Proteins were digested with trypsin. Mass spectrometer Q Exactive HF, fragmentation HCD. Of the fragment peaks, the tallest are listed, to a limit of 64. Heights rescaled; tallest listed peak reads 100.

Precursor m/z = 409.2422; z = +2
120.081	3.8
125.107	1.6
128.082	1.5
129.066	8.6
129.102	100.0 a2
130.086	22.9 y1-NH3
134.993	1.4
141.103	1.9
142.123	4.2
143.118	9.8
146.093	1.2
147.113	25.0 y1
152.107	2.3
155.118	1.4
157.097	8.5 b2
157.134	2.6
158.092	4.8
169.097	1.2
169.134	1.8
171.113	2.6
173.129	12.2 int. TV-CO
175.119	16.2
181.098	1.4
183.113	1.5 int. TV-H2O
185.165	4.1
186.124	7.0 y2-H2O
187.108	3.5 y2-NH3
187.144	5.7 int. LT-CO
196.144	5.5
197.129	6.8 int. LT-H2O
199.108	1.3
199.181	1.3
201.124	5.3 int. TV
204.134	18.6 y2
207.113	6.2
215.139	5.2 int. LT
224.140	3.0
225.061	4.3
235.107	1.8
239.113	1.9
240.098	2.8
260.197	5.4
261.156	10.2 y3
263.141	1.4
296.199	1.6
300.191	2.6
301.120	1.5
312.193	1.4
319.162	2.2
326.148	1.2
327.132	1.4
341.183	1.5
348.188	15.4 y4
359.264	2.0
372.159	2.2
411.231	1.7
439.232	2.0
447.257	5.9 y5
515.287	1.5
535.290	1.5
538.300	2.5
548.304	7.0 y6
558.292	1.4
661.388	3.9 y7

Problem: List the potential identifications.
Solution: {"GVLTVSGGK": "99%"}

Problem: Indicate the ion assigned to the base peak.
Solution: Identity of m/z 129.102: a2 - the first 2 residues (GV), charge 1+, minus CO.

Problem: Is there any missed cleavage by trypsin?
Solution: Missed sites: 0.

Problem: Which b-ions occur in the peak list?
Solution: b2.